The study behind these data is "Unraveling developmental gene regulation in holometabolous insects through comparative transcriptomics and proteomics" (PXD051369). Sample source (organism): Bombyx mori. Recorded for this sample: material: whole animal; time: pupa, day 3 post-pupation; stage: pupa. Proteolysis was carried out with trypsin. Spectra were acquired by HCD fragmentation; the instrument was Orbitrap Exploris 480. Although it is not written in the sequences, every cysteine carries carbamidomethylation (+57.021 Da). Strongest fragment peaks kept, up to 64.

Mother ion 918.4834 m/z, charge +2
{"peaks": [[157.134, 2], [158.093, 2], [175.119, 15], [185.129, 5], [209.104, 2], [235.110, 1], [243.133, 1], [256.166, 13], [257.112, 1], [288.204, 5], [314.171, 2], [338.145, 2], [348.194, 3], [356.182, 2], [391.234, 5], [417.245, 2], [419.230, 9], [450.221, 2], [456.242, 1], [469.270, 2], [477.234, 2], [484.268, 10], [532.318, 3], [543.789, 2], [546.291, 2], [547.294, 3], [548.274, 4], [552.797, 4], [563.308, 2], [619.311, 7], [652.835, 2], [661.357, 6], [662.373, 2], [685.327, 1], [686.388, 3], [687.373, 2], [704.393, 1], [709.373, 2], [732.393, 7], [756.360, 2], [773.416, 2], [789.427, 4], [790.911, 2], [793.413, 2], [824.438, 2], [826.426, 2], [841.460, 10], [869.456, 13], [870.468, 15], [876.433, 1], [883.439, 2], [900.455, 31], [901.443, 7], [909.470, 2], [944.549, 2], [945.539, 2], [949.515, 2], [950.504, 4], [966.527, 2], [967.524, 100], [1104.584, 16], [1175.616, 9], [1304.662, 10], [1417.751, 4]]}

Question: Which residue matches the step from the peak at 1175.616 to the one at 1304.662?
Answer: The separation is 129.046, consistent with glutamate (E) at residue mass 129.043.

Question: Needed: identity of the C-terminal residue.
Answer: R, arginine.

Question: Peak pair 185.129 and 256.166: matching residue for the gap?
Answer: The gap comes to 71.037. The residue that fits is alanine (A), residue mass 71.037.

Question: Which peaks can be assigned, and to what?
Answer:
157.134 a2
158.093 y1-NH3
175.119 y1
185.129 b2
209.104 int AH
235.110 int AY
243.133 int IE
256.166 b3
314.171 int IEA
338.145 int EAH
348.194 int LAY
391.234 a4
419.230 b4
477.234 int AYIE
484.268 y9 2+
532.318 b5
543.789 y10-H2O 2+
552.797 y10 2+
652.835 y12 2+
661.357 b6
686.388 y6
709.373 y13 2+
732.393 b7
773.416 y7
790.911 y14 2+
826.426 y15 2+
841.460 a8
869.456 b8
870.468 y8
949.515 y9-H2O
950.504 y9-NH3
967.524 y9
1104.584 y10
1175.616 y11
1304.662 y12
1417.751 y13

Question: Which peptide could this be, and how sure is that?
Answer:
1) ALAYIEAHPPSPSVVER | 99%

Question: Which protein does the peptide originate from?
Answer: Larval cuticle protein LCP-17 (LCP17, O02387), residues 119 to 135 (not unique: other genes encoding it, 1).